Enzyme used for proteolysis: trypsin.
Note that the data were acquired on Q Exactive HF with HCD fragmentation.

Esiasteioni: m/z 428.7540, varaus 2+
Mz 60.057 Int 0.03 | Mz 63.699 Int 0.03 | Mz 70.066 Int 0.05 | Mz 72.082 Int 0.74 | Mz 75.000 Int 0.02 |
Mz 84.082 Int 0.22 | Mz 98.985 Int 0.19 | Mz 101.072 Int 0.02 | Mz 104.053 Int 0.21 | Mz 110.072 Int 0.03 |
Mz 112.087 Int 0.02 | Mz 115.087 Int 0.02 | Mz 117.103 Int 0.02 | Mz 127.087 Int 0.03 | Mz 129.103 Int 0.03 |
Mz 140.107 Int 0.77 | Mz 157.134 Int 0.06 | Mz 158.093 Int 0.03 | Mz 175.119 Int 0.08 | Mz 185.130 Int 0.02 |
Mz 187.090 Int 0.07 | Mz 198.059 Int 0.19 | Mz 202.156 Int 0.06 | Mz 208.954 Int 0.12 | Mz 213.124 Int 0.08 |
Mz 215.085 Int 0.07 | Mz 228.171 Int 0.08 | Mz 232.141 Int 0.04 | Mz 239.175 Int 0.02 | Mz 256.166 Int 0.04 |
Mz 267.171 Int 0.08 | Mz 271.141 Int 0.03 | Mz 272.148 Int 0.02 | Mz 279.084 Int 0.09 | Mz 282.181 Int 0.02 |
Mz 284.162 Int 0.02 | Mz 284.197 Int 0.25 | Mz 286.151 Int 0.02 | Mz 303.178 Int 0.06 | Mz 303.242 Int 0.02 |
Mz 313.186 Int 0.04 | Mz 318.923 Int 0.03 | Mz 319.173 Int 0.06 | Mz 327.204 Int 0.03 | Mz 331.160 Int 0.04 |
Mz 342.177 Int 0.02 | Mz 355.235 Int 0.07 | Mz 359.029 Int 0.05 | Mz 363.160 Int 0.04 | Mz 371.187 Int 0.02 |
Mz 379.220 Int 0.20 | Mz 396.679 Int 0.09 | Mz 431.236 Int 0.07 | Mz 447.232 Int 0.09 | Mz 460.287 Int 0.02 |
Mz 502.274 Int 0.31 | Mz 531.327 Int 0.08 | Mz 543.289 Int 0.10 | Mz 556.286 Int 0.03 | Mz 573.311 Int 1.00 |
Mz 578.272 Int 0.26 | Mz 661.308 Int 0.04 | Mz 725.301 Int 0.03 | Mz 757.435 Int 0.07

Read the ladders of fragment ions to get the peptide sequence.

With m/z 428.7540 and charge 2+, the precursor has a neutral mass of 855.493 Da.

y-ion ladder, read starting at the C-terminus, from H2O plus a proton (19.018):
y1 175.119: +156.101 = R
y2 232.141: +57.022 = G
y3 303.178: +71.037 = A
y4 431.236: +128.058 = Q
y5 502.274: +71.038 = A
y6 573.311: +71.037 = A
y(n) 757.435: +184.124 = a gap that fits A + L/I (order open)
Intact peptide (MH+) less the final y ion: 99.07 = V

b series | from N-terminus | start H+ (1.007):
b(n) 284.197: +283.190 = a gap that this step does not resolve
b(n) 355.235: +71.038 = A

The steps fix V<184.124>AAQAGR, where a mass stands for residues that they leave open.

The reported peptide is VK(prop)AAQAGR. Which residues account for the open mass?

K(prop) accounts for the 184.124 gap (calc. 184.121).
Peptide mass: 855.493 Da (calculated).

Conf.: 90%
Explained peaks:
- y(1) +R, 175.119
- y(2) +G, 232.141
- y(3) +A, 303.178
- y(4) +Q, 431.236
- y(5) +A, 502.274
- y(6) +A, 573.311
- y(7) +K(prop), 757.435
- y(7)^2+, 379.220
- b(2) +VK(prop), 284.197
- b(3) +A, 355.235
- b(6)^2+ +AQA, 313.186
- y(1)-NH3, 158.093
- y(3)-NH3, 286.151
- y(6)-NH3, 556.286
- b(2)-NH3, 267.171
- int. K(prop)A-CO, 228.171
- int. K(prop)A, 256.166
- int. AAQ, 271.141
- int. K(prop)AA, 327.204
- int. AAQA, 342.177
- imm. V, 72.082
- imm. Q, 101.072
- imm. R-NH3, 112.087